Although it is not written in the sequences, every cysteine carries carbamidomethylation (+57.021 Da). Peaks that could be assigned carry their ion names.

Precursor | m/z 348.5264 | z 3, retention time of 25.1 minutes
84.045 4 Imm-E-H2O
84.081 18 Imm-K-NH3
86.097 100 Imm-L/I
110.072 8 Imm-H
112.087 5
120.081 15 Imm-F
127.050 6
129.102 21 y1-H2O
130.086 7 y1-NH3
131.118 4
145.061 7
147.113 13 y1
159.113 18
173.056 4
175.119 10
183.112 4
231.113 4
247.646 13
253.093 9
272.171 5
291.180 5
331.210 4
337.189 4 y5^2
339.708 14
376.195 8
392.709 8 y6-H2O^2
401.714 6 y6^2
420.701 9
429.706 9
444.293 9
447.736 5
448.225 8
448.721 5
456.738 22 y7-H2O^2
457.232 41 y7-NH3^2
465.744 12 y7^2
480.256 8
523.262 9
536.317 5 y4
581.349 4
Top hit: IQEHFNKK (99%)
Modifications: none
Chemical formula: C47H74N14O13
Monoisotopic mass: 1042.5560 Da
Explained intensity: 61%
Measured neutral mass: 1042.557 Da

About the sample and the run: The sample under study is from Homo sapiens. Fragmentation mode: HCD.